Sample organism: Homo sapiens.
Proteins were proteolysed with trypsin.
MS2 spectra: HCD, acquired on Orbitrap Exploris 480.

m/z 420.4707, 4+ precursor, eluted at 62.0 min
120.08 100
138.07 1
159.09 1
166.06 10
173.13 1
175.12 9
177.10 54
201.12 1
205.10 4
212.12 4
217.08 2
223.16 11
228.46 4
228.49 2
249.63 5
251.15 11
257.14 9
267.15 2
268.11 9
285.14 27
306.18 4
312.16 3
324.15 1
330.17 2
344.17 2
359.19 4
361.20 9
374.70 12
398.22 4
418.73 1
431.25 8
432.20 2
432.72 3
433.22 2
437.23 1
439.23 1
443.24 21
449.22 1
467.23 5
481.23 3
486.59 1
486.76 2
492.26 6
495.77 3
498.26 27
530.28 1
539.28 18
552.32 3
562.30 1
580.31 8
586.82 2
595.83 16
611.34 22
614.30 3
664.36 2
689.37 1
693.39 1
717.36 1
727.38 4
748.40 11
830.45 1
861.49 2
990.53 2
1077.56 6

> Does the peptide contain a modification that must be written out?
No modifications to list.

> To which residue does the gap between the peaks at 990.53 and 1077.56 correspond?
A difference of 87.03 is observed; it matches serine (S), residue mass 87.03.

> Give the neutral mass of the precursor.
Mass (neutral) 1677.854 Da, computed as (m/z − 1.00728) × 4.

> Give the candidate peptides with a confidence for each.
{"GFFHISELHIHWR": "99%"}

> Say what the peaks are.
175.12 y1 | 361.20 y2 | 498.26 y3 | 249.63 y3++ | 611.34 y4 | 306.18 y4++ | 748.40 y5 | 374.70 y5++ | 861.49 y6 | 431.25 y6++ | 990.53 y7 | 495.77 y7++ | 1077.56 y8 | 539.28 y8++ | 595.83 y9++ | 664.36 y10++ | 443.24 y10+++ | 492.26 y11+++ | 205.10 b2 | 344.17 y2-NH3 | 481.23 y3-NH3 | 486.76 y7-H2O++ | 530.28 y8-H2O++ | 586.82 y9-H2O++ | 177.10 a2 | 173.13 IS-CO internal | 201.12 IS internal | 217.08 SE internal | 223.16 HI-CO internal | 251.15 HI internal | 257.14 FH-CO internal | 285.14 FH internal | 312.16 ISE-H2O internal | 324.15 HW internal | 330.17 ISE internal | 398.22 FHI internal | 437.23 IHW internal | 467.23 HISE internal | 120.08 F immonium | 159.09 W immonium

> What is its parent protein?
Zinc finger protein 664 (ZNF664, Q8N3J9), residues 39 to 51.

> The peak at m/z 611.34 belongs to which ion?
The identity of the m/z 611.34 peak is y4: the last 4 residues (IHWR), charge 1+.

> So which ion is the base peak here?
For m/z 120.08, the assignment is F immonium: the immonium ion of phenylalanine.

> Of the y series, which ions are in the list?
y1, y2, y3, y4, y5, y6, y7, y8, y9, y10 and y11.